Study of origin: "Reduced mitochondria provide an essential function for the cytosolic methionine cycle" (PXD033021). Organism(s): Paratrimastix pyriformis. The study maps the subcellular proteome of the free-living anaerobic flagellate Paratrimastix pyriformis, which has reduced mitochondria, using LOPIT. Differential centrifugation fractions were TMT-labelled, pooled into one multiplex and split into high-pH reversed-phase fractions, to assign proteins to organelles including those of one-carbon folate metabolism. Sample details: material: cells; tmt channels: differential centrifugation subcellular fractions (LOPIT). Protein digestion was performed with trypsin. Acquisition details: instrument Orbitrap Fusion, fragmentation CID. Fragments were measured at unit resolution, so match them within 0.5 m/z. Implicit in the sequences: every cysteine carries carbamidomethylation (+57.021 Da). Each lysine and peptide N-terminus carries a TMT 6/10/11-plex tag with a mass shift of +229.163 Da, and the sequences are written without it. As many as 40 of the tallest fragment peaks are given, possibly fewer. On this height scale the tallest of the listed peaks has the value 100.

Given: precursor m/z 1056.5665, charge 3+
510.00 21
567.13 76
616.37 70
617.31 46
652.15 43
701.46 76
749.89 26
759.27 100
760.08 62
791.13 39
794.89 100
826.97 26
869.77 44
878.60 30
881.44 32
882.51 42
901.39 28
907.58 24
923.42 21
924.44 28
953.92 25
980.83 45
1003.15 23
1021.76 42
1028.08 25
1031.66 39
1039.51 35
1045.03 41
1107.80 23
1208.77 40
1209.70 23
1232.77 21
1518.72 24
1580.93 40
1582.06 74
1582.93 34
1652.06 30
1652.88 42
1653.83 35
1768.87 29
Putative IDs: {"LALPEGAHNVAVDAPAGFTWELSSEK": "probable, 90%"}
PTMs: only the fixed ones
Calculated monoisotopic mass: 3166.6705 Da
Precursor mass error: +2.3 ppm
Backbone bonds with an ion: 10 of 25
Order taken from the database: L1-H8, P15-A16, G17-F18, W20-K26
Labelled peaks: 510.00 = b8^2, 567.13 = b9^2, 616.37 = b10^2, 652.15 = b11^2, 701.46 = b12^2, 759.27 = b13^2, 791.13 = y12^2, 794.89 = b14^2, 869.77 = b16-H2O^2, 878.60 = b16^2, 881.44 = y23^3 or b7, 924.44 = y15-H2O^2, 980.83 = b18^2, 1107.80 = y7, 1208.77 = y8, 1209.70 = y8+i, 1580.93 = y12, 1652.06 = y13